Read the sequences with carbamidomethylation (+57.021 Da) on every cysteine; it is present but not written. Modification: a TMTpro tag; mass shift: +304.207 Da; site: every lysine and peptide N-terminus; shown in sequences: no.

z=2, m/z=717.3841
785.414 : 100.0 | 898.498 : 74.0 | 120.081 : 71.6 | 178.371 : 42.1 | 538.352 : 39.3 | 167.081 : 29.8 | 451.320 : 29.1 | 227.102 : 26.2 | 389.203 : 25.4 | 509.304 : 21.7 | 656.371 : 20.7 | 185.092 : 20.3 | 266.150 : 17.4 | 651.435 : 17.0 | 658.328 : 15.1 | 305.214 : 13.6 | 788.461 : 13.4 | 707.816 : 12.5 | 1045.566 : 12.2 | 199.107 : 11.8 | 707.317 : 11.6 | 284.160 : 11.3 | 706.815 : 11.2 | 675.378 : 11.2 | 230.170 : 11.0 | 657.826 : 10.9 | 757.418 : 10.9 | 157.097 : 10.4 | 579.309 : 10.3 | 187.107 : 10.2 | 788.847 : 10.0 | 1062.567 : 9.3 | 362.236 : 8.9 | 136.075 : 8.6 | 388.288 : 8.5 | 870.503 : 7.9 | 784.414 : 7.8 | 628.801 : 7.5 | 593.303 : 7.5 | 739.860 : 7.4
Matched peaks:
m/z 389.203: y4
m/z 362.236: b1
m/z 509.304: b2
m/z 656.371: b3
m/z 785.414: b4
m/z 898.498: b5
m/z 1045.566: b6
m/z 187.107: y2-H2O
m/z 757.418: a4
m/z 870.503: a5
m/z 157.097: PS-CO internal
m/z 167.081: PS-H2O internal
m/z 185.092: PS internal
m/z 266.150: PSV-H2O internal
m/z 284.160: PSV internal
m/z 120.081: immonium F
m/z 305.214: cleaved tag
Leading candidate: GFFELFPSVS (high, 99%)
PTMs: only the fixed ones
Molecular formula: C64[13C]7H101N11[15N]2O18
Theoretical neutral mass: 1432.7563 Da
Error: -1.9 ppm
Intensity explained: 58%
Precursor neutral mass: 1432.754 Da
Cleavage: one end was not made by the enzyme
Residues whose order the peaks leave open: P7-S10

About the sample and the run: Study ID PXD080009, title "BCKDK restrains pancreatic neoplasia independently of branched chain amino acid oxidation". The sample material stems from Mus musculus. Pancreas ground under liquid nitrogen, lysed with SDC, S-trap tryptic digestion, TMTpro 16-plex labelling, Fe-NTA phosphopeptide enrichment, nanoLC Orbitrap Fusion Lumos with FAIMS, DDA hrMS2. Experimental condition: material: pancreas tissue; extract: phosphopeptide enrichment (Fe-NTA). For digestion, trypsin was used. Acquisition details: instrument Orbitrap Fusion Lumos, fragmentation HCD.